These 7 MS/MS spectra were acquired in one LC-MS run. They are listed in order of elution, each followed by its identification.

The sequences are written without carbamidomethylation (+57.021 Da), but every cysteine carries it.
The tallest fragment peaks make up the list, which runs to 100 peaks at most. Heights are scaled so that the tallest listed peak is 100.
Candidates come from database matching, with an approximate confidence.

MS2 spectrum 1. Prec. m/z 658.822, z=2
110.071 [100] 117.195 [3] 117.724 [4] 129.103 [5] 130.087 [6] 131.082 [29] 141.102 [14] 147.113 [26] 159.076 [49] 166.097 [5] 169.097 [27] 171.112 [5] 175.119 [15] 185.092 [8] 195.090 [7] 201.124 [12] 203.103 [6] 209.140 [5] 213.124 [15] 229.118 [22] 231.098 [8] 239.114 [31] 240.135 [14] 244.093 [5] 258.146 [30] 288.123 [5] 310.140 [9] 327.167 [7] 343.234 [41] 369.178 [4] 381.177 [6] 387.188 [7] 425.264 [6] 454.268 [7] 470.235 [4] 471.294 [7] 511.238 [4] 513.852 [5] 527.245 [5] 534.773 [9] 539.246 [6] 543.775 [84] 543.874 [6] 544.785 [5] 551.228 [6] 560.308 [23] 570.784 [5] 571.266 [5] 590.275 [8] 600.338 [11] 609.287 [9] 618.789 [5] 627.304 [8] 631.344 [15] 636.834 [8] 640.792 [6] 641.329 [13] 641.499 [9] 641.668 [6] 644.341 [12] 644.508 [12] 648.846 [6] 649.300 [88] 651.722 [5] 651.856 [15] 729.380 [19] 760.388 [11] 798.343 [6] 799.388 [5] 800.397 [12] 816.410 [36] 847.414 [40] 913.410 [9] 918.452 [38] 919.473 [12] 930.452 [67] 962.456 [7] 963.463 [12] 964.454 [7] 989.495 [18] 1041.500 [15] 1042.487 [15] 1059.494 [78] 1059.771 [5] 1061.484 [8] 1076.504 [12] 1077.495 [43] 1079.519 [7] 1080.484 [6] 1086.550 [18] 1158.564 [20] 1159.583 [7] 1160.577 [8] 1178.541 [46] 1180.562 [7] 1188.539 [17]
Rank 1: SAVENSEEQPVK
ID confidence: 99%
Modified residues: none; Chemical formula: C54H89N15O23; Explained intensity: 30%; Bonds covered: 9 of 11; Taxon: Mus musculus
Assignments:
- 1059.494: y9
- 930.452: y8
- 159.076: b2
- 343.234: y3
- 816.410: y7
- 258.146: b3
- 131.082: a2
- 147.113: y1
- 1158.564: y10
- 729.380: y6
- 240.135: b3-H2O
- 600.338: y5
- 387.188: b4
- 471.294: y4
- 454.268: y4-NH3
- 130.087: y1-NH3
- 799.388: y7-NH3
- 129.103: y1-H2O
- 570.784: y10-H2O++
- 369.178: b4-H2O
Probably mixed in: ETPAASEAPSSAAK, charge 2, m/z 658.82; its peaks: b2 231.098, y7 631.344, y8 760.388, y9 847.414, y10 918.452, y11 989.495, y12 1086.550

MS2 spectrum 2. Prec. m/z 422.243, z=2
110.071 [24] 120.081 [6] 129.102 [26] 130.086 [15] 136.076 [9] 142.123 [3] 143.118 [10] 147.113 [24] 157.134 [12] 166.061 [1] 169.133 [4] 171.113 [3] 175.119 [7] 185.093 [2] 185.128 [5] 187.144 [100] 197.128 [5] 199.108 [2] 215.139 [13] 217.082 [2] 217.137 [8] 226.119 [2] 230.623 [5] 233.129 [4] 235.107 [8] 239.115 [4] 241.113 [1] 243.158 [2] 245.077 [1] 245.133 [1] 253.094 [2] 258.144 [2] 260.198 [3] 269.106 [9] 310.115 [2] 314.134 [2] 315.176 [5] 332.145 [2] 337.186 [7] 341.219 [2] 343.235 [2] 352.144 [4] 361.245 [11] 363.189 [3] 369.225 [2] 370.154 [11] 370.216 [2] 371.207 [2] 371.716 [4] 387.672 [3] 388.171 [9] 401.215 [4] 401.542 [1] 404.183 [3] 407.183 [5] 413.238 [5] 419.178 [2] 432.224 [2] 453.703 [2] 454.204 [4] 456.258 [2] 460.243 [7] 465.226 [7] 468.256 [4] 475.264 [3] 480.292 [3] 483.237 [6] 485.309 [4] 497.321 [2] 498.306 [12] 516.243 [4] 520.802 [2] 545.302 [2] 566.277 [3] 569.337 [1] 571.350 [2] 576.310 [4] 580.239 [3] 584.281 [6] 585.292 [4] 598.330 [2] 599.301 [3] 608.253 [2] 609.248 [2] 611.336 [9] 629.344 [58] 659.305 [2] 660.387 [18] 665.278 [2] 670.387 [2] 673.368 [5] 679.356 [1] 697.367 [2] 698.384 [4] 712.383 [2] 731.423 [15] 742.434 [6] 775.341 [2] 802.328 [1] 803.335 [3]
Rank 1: TIMHTIK
ID confidence: 99%
Modified residues: none; Chemical formula: C37H66N10O10S; Explained intensity: 61%; Bonds covered: 6 of 6; Taxon: Mus musculus
Assignments:
- 187.144: a2
- 629.344: y5
- 129.102: y1-H2O
- 147.113: y1
- 110.071: Imm-H
- 130.086: y1-NH3
- 215.139: b2
- 498.306: y4
- 361.245: y3
- 370.154: int MHT
- 269.106: int MH
- 611.336: y5-H2O
- 217.137: int IM-CO
- 465.226: b4-H2O
- 742.434: y6
- 584.281: b5
- 483.237: b4
- 315.176: y5++
- 413.238: precursor-H2O++
- 197.128: b2-H2O
- 239.115: int HT
- 352.144: int MHT-H2O
- 371.716: y6++
- 480.292: y4-H2O
- 566.277: b5-H2O
- 260.198: y2
- 343.235: y3-H2O
- 697.367: b6
- 245.133: int IM
- 679.356: b6-H2O
- 241.113: int MH-CO
Probably mixed in: LAYRPPK, charge 2, m/z 422.76; its peaks: b2 185.128, y3 341.219, y4 497.321, y5 660.387, y6 731.423

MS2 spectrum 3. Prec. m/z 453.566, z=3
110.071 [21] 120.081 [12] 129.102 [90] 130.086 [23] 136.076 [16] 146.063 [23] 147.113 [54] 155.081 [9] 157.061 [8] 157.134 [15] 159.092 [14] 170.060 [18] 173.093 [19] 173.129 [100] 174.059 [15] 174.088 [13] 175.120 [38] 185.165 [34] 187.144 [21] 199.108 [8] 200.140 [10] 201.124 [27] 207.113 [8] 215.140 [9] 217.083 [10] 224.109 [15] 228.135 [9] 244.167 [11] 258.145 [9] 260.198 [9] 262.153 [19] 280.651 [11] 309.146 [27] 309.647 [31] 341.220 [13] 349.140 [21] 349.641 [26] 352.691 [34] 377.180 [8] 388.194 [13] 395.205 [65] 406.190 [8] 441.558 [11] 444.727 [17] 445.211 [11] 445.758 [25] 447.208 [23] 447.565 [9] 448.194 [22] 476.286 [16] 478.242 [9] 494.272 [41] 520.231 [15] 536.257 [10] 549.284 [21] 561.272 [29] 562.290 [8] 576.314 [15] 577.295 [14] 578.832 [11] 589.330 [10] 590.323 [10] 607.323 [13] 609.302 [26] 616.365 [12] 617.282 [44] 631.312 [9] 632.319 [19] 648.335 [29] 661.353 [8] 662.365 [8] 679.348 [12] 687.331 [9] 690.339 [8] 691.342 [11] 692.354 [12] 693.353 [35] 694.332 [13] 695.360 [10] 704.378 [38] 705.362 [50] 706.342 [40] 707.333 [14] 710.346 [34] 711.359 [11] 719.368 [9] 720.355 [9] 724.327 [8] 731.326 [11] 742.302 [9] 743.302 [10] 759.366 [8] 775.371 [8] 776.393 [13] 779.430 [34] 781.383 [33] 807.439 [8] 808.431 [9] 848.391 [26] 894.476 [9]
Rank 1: QAQHLATDVGYR
ID confidence: 99%
Modified residues: none; Chemical formula: C58H91N19O19; Explained intensity: 22%; Bonds covered: 7 of 11; Taxon: Mus musculus
Assignments:
- 395.205: y3
- 494.272: y4
- 175.120: y1
- 710.346: y6
- 781.383: y7
- 561.272: b5-NH3
- 848.391: b8-NH3
- 609.302: y5
- 447.208: b4-H2O
- 448.194: b4-NH3
- 110.071: Imm-H
- 632.319: b6-NH3
- 136.076: Imm-Y
- 224.109: b4-H2O++
- 280.651: b5-H2O++
- 447.565: precursor-H2O+++
- 894.476: y8

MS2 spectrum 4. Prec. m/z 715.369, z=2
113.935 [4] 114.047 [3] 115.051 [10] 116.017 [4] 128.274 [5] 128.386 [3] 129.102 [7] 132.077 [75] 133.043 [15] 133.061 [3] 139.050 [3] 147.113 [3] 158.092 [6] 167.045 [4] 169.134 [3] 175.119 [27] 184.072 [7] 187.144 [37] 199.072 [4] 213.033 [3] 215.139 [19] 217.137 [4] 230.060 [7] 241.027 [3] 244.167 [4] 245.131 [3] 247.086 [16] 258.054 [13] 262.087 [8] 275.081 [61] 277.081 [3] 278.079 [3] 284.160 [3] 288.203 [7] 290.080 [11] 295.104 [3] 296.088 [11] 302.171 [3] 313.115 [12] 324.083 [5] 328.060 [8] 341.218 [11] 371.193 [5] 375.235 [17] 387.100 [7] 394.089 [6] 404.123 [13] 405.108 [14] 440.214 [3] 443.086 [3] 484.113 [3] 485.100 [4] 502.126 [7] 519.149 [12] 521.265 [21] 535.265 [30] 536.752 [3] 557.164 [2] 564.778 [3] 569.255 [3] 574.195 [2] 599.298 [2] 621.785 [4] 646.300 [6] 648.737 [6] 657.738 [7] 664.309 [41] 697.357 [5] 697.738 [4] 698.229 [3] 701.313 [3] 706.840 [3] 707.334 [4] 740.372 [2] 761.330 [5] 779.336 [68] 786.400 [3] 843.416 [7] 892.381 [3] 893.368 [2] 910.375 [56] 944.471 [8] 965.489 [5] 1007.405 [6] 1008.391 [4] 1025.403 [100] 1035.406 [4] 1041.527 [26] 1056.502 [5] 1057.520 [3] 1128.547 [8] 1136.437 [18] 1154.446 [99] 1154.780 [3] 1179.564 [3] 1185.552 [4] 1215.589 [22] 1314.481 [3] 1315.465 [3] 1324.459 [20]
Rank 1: TLSSPTGTETNPPK
ID confidence: 90%
Modified residues: none; Chemical formula: C60H100N16O24; Explained intensity: 17%; Bonds covered: 9 of 13; Taxon: Mus musculus
Assignments:
- 187.144: a2
- 1041.527: y10
- 1215.589: y12
- 521.265: y10++
- 215.139: b2
- 341.218: y3
- 1128.547: y11
- 944.471: y9
- 129.102: y1-H2O
- 843.416: y8
- 371.193: b4-H2O
- 244.167: y2
- 147.113: y1
- 302.171: b3
- 564.778: y11++
- 284.160: b3-H2O
- 706.840: precursor-NH3++
- 786.400: y7
- 599.298: y12-H2O++
Probably mixed in: NCEDMDECSIR, charge 2, m/z 714.77; its peaks: y1 175.119, b2 275.081, y2 288.203, y3 375.235, b3 404.123, b4 519.149, y4 535.265, y5 664.309, y6 779.336, y7 910.375, y8 1025.403, y9 1154.446, y10 1314.481

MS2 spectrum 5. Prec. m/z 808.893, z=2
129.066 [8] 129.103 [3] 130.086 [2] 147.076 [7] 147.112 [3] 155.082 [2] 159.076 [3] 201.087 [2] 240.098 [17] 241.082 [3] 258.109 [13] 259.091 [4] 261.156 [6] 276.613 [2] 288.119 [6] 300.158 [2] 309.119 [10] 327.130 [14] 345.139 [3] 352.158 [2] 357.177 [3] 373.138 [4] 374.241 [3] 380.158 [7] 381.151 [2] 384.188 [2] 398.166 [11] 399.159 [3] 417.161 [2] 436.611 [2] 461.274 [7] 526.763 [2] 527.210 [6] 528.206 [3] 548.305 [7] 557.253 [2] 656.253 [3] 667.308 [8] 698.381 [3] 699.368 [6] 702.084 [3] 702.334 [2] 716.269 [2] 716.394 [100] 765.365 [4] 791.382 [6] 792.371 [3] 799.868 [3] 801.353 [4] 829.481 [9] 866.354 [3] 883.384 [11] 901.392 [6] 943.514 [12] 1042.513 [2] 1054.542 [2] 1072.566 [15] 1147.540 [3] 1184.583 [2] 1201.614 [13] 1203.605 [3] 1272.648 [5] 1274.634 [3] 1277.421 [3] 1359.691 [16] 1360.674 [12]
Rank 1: EQSAEENIPASSLNK
ID confidence: 99%
Modified residues: none; Chemical formula: C66H109N19O28; Explained intensity: 70%; Bonds covered: 11 of 14; Taxon: Mus musculus
Assignments:
- 716.394: y7
- 240.098: b2-H2O
- 1359.691: y13
- 1072.566: y10
- 327.130: b3-H2O
- 1201.614: y11
- 258.109: b2
- 398.166: b4-H2O
- 883.384: b8-H2O
- 829.481: y8
- 461.274: y4
- 548.305: y5
- 261.156: y2
- 901.392: b8
- 699.368: y7-NH3
- 288.119: int SAE
- 527.210: b5-H2O
- 1272.648: y12
- 373.138: int EEN
- 259.091: int EE
- 357.177: int ENI
- 129.103: y1-H2O
- 345.139: b3
- 698.381: y7-H2O
- 241.082: b2-NH3
- 147.112: y1
- 159.076: int SA
- 374.241: y3
- 656.253: b6-H2O
- 1184.583: y11-NH3
- 417.161: int SAEE
- 201.087: int AE
- 130.086: y1-NH3

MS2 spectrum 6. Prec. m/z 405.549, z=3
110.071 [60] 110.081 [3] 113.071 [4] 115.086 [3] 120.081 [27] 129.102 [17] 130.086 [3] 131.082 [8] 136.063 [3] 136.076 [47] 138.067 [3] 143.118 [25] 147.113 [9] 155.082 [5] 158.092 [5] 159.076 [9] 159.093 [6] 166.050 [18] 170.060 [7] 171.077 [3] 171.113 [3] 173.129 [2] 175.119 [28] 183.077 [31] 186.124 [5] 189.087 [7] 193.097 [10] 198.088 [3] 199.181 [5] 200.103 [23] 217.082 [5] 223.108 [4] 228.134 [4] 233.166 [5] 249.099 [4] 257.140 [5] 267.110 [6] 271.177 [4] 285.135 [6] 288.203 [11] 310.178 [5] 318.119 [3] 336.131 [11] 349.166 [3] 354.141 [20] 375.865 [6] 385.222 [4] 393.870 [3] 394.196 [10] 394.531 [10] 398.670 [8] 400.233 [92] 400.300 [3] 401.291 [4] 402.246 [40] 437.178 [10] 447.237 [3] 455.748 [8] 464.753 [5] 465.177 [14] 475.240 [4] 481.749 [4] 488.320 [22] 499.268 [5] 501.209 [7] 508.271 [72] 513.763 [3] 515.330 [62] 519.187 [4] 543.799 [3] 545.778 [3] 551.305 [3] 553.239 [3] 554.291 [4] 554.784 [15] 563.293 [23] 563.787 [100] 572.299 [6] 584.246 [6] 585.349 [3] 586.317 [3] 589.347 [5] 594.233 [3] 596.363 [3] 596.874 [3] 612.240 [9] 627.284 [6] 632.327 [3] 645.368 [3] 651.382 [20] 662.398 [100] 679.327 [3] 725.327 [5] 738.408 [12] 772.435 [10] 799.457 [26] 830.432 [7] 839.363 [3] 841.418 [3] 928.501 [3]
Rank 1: AQSEHFINLR
ID confidence: 99%
Modified residues: none; Chemical formula: C53H83N17O16; Explained intensity: 64%; Bonds covered: 9 of 9; Taxon: Mus musculus
Assignments:
- 662.398: y5
- 563.787: y9-NH3++
- 400.233: y6++
- 508.271: y8++
- 515.330: y4
- 110.071: Imm-H
- 402.246: y3
- 183.077: b2-NH3
- 175.119: y1
- 120.081: Imm-F
- 799.457: y6
- 200.103: b2
- 563.293: y9-H2O++
- 354.141: int SEH
- 336.131: int SEH-H2O
- 288.203: y2
- 455.748: y7-H2O++
- 189.087: int SE-CO
- 501.209: int SEHF
- 572.299: y9++
- 267.110: int EH
- 285.135: int HF
- 499.268: y8-H2O++
- 464.753: y7++
- 257.140: int HF-CO
- 158.092: y1-NH3
- 217.082: int SE
- 249.099: int EH-H2O
- 385.222: y3-NH3
- 228.134: int IN
- 271.177: y2-NH3
- 928.501: y7
- 645.368: y5-NH3
- 553.239: b5

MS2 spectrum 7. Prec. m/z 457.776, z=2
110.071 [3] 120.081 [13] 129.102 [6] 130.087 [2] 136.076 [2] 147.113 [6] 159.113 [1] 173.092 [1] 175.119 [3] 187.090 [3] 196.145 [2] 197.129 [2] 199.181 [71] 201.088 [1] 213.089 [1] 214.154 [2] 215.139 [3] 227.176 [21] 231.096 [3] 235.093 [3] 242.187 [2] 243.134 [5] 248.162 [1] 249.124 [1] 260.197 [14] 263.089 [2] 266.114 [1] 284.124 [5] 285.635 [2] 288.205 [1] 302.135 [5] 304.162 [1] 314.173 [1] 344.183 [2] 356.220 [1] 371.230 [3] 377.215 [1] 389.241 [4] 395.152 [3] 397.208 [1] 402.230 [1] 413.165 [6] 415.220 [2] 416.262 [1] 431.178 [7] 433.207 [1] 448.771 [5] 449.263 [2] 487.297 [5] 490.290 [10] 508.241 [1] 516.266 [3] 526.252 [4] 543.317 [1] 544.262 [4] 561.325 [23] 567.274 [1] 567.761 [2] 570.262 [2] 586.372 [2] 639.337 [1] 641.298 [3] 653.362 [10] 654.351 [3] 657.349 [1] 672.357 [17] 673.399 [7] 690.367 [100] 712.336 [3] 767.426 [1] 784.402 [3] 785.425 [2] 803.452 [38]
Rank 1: QLSVAQLR
ID confidence: 90%
Modified residues: none; Chemical formula: C39H71N13O12; Explained intensity: 6%; Bonds covered: 6 of 7; Taxon: Mus musculus
Assignments:
- 673.399: y6
- 487.297: y4
- 448.771: precursor-H2O++
- 175.119: y1
- 214.154: a2
- 449.263: precursor-NH3++
- 586.372: y5
- 416.262: y3
- 288.205: y2
Probably mixed in: LLEATELK, charge 2, m/z 458.77; its peaks: y1 147.113, b2 227.176, y2 260.197, b3 356.220, y3 389.241, y4 490.290, y5 561.325, b6 657.349, y6 690.367, y7 803.452

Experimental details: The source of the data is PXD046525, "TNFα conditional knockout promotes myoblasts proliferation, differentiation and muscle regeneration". The sample under study is from Mus musculus. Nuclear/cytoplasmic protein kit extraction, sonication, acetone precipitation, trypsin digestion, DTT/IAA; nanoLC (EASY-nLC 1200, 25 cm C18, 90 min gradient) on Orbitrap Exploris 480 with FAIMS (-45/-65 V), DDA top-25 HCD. Sample details: material: primary myoblasts; genotype: floxed control (Tnf flox); time: 2 days differentiation; extract: nuclear protein fraction. The sample was digested using trypsin. Acquired on Orbitrap Exploris 480 with HCD.